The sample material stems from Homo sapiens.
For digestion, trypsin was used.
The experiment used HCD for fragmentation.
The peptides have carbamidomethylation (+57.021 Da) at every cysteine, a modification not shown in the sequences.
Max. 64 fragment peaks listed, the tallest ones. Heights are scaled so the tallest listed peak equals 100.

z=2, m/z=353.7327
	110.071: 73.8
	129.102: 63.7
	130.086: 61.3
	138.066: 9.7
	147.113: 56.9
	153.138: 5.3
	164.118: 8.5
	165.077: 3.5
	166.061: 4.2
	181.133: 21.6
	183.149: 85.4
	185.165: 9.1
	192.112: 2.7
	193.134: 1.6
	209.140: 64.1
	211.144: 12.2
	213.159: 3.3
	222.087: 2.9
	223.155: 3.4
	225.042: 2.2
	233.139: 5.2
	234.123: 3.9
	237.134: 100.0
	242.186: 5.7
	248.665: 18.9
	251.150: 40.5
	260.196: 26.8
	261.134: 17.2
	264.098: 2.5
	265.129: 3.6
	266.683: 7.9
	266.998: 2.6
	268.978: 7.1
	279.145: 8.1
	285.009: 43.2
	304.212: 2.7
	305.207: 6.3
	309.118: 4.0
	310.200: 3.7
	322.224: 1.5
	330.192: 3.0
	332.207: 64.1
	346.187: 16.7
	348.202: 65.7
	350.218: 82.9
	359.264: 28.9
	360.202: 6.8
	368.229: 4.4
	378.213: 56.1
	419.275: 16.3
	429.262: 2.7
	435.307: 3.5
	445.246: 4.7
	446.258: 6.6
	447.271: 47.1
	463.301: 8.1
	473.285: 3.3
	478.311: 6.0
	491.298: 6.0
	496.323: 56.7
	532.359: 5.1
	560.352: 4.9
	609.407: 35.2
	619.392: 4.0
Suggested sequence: PLHVIK
Est. probability: 75%
Alternatives: PIHVLK (confidence 20%)
I/L variants: identical fragment masses.
Peak assignments, taking the likeliest candidate: int. HV = 237.134, a2+ = 183.149, int. LHV = 350.218, imm H = 110.071, b3+ = 348.202, int. HV-CO = 209.140, y1-H2O+ = 129.102, y1-NH3+ = 130.086, y1+ = 147.113, y4+ = 496.323, b4+ = 447.271, int. LH = 251.150, y5+ = 609.407, y3+ = 359.264, y2+ = 260.196, y4++ = 248.665, a4+ = 419.275, b2+ = 211.144, int. VI-CO = 185.165, int. LHVI = 463.301, y5++ = 305.207, y4-H2O+ = 478.311, y2-H2O+ = 242.186, a5+ = 532.359, b5+ = 560.352, int. LH-CO = 223.155, int. VI = 213.159, b3-H2O+ = 330.192, b4-H2O+ = 429.262, b2-H2O+ = 193.134